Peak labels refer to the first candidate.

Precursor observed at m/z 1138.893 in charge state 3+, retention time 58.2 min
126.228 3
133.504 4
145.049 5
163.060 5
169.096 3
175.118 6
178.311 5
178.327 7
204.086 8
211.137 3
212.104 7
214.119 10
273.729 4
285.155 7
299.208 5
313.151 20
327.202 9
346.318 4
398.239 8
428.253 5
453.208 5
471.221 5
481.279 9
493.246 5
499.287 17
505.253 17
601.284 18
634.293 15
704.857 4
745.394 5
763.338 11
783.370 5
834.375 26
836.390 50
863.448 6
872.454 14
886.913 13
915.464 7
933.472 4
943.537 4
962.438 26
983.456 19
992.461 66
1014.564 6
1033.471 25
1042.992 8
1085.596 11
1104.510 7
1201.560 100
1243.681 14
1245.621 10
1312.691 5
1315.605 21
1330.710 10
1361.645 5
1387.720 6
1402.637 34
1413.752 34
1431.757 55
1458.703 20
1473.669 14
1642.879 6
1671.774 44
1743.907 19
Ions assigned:
- y1 +R, 175.118
- y4 +GSW, 505.253
- y5 +E, 634.293
- y6 +E, 763.338
- y7 +A, 834.375
- y8 +Q, 962.438
- y9 +A, 1033.471
- y10 +A, 1104.510
- y11 +P, 1201.560
- y11++, 601.284
- y12 +N, 1315.605
- y13 +S, 1402.637
- y14 +A, 1473.669
- y16 +PT, 1671.774
- y16++, 836.390
- y17++ +T, 886.913
- y19++ +PN, 992.461
- y20++ +T, 1042.992
- y27++, 1361.645
- y29++ +PP, 1458.703
- b3 +AAA, 214.119
- b4 +L, 327.202
- b5 +A, 398.239
- b6 +T, 499.287
- b10, 943.537
- b11 +A, 1014.564
- b14 +ASA, 1243.681
- b15 +S, 1330.710
- b16 +T, 1431.757
- b19 +PNT, 1743.907
- b19++, 872.454
- y19-H2O++, 983.456
- b6-H2O, 481.279
- b15-H2O, 1312.691
- b16-H2O, 1413.752
- b19-H2O++, 863.448
- a4, 299.208
- internal PA, 169.096
- internal PN, 212.104
- internal TPN, 313.151
- internal PTASN, 471.221
First choice: AAALATPPHLAASASTPNTPTASNPAAQAEEGSWR [0.99]
Modified residues: none
Formula: C146H228N44O51
Monoisotopic mass: 3413.6600 Da
Intensity explained: 86%
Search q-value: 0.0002
Measured neutral mass: 3413.657 Da

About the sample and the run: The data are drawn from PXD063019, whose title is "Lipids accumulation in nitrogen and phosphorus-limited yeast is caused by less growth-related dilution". Species listed for the study: Yarrowia lipolytica and Rhodotorula toruloides. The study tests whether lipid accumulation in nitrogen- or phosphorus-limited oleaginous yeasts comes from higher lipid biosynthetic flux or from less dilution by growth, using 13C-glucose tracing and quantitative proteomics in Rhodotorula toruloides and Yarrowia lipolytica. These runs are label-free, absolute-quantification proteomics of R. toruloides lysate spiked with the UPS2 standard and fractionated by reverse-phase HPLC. The sample: strain: IFO0880; material: cells; method: label-free data-dependent acquisition, Orbitrap Fusion Lumos. enzyme=trypsin. Fragment ions were generated by HCD.